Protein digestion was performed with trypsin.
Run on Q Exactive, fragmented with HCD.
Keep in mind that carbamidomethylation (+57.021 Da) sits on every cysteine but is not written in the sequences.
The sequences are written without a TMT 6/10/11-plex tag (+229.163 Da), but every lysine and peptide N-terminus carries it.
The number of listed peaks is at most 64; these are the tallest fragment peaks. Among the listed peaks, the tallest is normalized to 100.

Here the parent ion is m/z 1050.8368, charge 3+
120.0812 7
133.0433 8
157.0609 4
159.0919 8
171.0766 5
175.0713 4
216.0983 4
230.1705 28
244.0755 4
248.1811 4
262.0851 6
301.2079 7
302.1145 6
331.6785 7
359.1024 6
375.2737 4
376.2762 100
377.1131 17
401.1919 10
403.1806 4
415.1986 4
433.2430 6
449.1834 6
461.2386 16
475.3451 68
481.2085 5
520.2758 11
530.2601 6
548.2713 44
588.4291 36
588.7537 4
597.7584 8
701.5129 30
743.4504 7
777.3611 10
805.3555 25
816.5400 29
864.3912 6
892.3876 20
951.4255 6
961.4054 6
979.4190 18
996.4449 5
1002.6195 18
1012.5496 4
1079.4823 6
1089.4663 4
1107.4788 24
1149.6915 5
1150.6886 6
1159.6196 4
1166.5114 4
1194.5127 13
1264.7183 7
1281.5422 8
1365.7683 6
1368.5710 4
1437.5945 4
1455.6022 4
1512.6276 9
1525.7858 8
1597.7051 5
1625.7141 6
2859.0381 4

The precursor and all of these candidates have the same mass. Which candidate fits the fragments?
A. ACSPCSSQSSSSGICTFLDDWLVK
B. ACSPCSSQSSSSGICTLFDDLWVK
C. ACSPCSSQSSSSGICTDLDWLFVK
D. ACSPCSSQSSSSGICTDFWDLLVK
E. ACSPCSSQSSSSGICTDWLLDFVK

Answer: D (ACSPCSSQSSSSGICTDFWDLLVK). Number of matched b and y ions: 19 for A, 18 for B, 19 for C, 23 for D and 19 for E.

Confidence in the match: 0.99
Labelled peaks:
ion	m/z
imm. F	120.08
imm. C(cam)	133.04
internal SS-H2O	157.06
imm. W	159.09
internal SS	175.07
internal SQ	216.10
intact tag	230.17
internal CT-H2O	244.08
internal CT	262.09
b1	301.21
internal WD	302.11
internal CTD-H2O	359.10
y1	376.28
internal CTD	377.11
internal WDL	415.20
a2	433.24
internal DFW	449.18
b2	461.24
y2	475.35
a3	520.28
b3-H2O	530.26
b3	548.27
y3	588.43
y4	701.51
a5	777.36
b5	805.36
y5	816.54
a6	864.39
b6	892.39
a7	951.43
b7-H2O	961.41
b7	979.42
y6	1002.62
a8	1079.48
b8-H2O	1089.47
b8	1107.48
y7	1149.69
y7+i	1150.69
a9	1166.51
b9	1194.51
y8	1264.72
b10	1281.54
y9	1365.77
b11	1368.57
b12-H2O	1437.59
b12	1455.60
b13	1512.63
y10	1525.79
b14	1625.71